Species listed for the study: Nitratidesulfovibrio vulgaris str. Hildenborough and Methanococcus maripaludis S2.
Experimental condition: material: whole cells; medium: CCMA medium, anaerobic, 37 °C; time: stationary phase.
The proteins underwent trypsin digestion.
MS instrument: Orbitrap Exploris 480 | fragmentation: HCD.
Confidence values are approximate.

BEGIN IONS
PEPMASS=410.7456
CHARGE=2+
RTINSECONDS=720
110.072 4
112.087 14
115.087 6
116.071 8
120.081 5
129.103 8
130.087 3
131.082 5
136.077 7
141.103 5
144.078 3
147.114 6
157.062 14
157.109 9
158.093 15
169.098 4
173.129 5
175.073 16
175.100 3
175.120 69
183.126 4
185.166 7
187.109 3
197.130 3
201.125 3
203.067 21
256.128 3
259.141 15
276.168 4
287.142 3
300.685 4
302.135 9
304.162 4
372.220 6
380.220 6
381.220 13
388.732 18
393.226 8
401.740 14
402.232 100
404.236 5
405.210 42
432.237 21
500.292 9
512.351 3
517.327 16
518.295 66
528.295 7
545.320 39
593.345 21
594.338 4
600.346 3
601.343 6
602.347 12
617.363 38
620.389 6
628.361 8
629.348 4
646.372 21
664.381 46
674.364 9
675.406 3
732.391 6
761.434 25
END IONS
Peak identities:
112.087  Imm-R-NH3
120.081  Imm-F
157.109  y1-H2O
158.093  y1-NH3
175.120  y1
259.141  y2-NH3
276.168  y2
401.740  precursor-H2O^2
402.232  precursor-NH3^2
432.237  b4
517.327  a5
528.295  b5-NH3
545.320  b5
593.345  y5
628.361  b6-H2O
629.348  b6-NH3
646.372  b6
664.381  y6
Sequence: RAGFLTR
Match probability: 0.99
Other possibilities: n/a
Molecular formula: C36H61N13O9; Calculated mass: 819.4715 Da; Error: +6.2 ppm; Matched intensity: 49%; Cleavages seen: 5 of 6; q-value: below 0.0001; Species: Nitratidesulfovibrio vulgaris; Order taken from the database: G3-F4
Likely interfering peptide: SDVLTER (2+, m/z 410.22): b2 203.067, b3 302.135, y2 304.162, y3 405.210, y4 518.295, y5 617.363, y6 732.391